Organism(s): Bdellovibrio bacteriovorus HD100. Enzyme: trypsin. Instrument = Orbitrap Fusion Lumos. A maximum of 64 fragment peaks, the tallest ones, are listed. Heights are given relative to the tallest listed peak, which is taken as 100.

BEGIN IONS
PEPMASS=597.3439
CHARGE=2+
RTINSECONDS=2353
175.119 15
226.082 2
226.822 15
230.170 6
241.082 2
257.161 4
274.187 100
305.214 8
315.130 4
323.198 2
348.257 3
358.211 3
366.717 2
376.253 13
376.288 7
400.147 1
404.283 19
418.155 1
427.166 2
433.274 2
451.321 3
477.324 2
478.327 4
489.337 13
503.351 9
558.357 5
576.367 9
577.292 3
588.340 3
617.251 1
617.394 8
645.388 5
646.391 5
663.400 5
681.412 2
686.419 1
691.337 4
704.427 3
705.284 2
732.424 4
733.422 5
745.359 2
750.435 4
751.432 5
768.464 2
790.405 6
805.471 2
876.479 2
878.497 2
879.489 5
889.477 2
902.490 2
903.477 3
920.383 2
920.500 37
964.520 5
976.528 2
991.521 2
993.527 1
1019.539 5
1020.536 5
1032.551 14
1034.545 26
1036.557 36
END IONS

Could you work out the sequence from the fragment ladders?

From precursor m/z 597.3439 and charge 2+, the neutral mass comes to 1192.673 Da.

From a start of water plus a proton (19.018), the y ions read from the C-terminal end:
y1 175.119: +156.101 = R
y2 274.187: +99.068 = V
y? 577.292: +303.105 = an unread stretch
y? 691.337: +114.045 = N
y? 790.405: +99.068 = V
Interval from the last y ion to the full peptide (MH+): 403.28 = V with the terminal +304.21

In the b series, reading runs from the N-terminus and begins at a proton (1.007):
b1 404.283: +403.276 = V with the terminal +304.21
b2 503.351: +99.068 = V
b3 617.394: +114.043 = N
b4 704.427: +87.033 = S
b5 805.471: +101.044 = T
b6 920.500: +115.029 = D
From the last b ion to the whole peptide (MH+ - H2O): 255.17 = a gap that fits R + V (order open)

Match = (+304.21)-VVNSTDVR, mass (calc.) = 1192.674 Da.

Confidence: 99%
Explained peaks:
274.19  y(2)+
920.50  b(6)+
404.28  b(1)+
175.12  y(1)+
503.35  b(2)+
617.39  b(3)+
305.21  intact tag
376.29  a(1)+
790.41  y(7)+
257.16  y(2)-NH3+
691.34  y(6)+
903.48  b(6)-NH3+
704.43  b(4)+
588.34  prec-H2O++
577.29  y(5)+
902.49  b(6)-H2O+
805.47  b(5)+
418.16  NSTD internal
686.42  b(4)-H2O+